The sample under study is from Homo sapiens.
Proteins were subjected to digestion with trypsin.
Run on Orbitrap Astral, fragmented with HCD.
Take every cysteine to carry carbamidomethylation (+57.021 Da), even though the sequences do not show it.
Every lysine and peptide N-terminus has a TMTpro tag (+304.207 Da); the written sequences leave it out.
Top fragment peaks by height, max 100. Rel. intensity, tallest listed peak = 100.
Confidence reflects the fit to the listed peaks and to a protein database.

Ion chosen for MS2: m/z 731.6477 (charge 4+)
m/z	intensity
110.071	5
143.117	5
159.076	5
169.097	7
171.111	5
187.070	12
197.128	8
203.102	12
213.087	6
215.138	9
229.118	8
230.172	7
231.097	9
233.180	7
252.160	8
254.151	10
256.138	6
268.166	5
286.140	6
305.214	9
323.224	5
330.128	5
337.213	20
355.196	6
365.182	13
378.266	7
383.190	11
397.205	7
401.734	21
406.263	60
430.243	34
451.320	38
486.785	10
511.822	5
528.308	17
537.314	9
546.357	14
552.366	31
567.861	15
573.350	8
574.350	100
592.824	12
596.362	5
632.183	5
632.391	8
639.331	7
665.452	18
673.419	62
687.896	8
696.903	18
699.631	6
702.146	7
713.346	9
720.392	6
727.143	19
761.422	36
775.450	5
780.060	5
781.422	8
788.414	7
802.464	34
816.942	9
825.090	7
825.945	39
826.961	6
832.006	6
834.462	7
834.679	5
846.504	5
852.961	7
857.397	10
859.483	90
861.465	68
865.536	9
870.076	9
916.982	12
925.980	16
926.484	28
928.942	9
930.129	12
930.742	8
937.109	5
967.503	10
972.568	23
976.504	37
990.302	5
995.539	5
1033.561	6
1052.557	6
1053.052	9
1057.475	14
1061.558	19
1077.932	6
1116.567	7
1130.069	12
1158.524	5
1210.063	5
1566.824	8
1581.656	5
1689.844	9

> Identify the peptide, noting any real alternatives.
TPAVEGLTEAEEEELRAELTK [99%]

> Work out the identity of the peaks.
143.117 internal-AV-CO, 159.076 internal-EG-CO, 169.097 internal-PA, 171.111 internal-AV, 187.070 internal-EG, 197.128 internal-LT-H2O, 203.102 internal-TE-CO, 213.087 internal-TE-H2O, 215.138 internal-LT, 229.118 internal-VE, 231.097 internal-TE, 268.166 internal-PAV, 286.140 internal-VEG, 305.214 cleaved tag, 330.128 internal-EAE, 378.266 a1, 397.205 internal-PAVE, 406.263 b1, 451.320 y1, 546.357 a3, 552.366 y2, 567.861 y7 2+, 574.350 b3, 665.452 y3, 673.419 b4, 687.896 y9-H2O 2+, 696.903 y9 2+, 727.143 p-H2O 4+, 761.422 y10 2+, 802.464 b5, 816.942 y11-H2O 2+, 825.945 y11 2+, 859.483 b6, 861.465 y12 2+, 865.536 y5, 916.982 y13-H2O 2+, 925.980 y13 2+, 926.484 y13 2+ 13C, 967.503 y14-H2O 2+, 972.568 b7, 976.504 y14 2+, 1052.557 y16-H2O 2+, 1053.052 y16-NH3 2+, 1061.558 y16 2+, 1130.069 b18 2+